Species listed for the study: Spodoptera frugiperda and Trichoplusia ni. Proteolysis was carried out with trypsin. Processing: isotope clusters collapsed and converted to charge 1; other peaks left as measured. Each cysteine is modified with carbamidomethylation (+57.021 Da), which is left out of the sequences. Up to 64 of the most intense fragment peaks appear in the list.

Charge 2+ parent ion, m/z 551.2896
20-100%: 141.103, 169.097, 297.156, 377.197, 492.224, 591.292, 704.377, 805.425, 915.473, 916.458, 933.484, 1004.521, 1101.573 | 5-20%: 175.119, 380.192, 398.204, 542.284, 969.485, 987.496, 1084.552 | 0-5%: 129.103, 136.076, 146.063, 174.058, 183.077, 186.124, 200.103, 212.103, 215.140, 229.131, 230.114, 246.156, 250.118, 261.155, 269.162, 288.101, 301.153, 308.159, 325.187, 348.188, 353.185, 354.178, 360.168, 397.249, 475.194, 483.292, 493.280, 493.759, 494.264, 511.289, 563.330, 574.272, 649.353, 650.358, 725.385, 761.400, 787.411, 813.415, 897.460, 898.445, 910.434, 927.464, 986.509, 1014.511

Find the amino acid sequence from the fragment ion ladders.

The uncharged mass of the precursor at m/z 551.2896 (2+) is 1100.565 Da.

y-ion series, C-terminus onward, starting at 19.018 (water plus a proton):
y1 175.119: +156.101 = R
y2 246.156: +71.037 = A
y3 377.197: +131.041 = M
y4 492.224: +115.027 = D
y5 591.292: +99.068 = V
y6 704.377: +113.085 = L/I
y7 805.425: +101.048 = T
y8 933.484: +128.059 = Q
y9 1004.521: +71.037 = A
Subtract the last y ion from the whole peptide (MH+): 97.05 = P

b ions, from the N-terminus, starting at a proton (1.007):
b2 169.097: +168.090 = a gap that could be A + P
b3 297.156: +128.059 = Q
b4 398.204: +101.048 = T
b5 511.289: +113.085 = L/I
b7 725.385: +214.096 = a gap that could be D + V
b9 927.464: +202.079 = a gap that could be A + M, or T + T
Delta mass, final b ion to full peptide (MH+ minus water): 156.10 = R

The match is the peptide PAQTLVDMAR. Its calculated mass is 1100.565 Da. The masses do not tell L from I, so that choice is not read from the ladders.

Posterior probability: 0.99
Fragment annotation:
805.425 y7+
1004.521 y9+
933.484 y8+
591.292 y5+
704.377 y6+
297.156 b3+
915.473 y8-H2O+
141.103 a2+
377.197 y3+
169.097 b2+
492.224 y4+
916.458 y8-NH3+
1101.573 precursor+
398.204 b4+
380.192 b4-H2O+
175.119 y1+
987.496 y9-NH3+
542.284 precursor-H2O++
269.162 a3+
787.411 y7-H2O+
483.292 a5+
986.509 y9-H2O+
511.289 b5+
200.103 int AQ
493.280 b5-H2O+
927.464 b9+
246.156 y2+
230.114 int QT
212.103 int QT-H2O
725.385 b7+
301.153 int AQT
493.759 y9-H2O++
494.264 b5-NH3+
229.131 y2-NH3+
910.434 b9-NH3+
475.194 y4-NH3+
360.168 y3-NH3+
215.140 int TL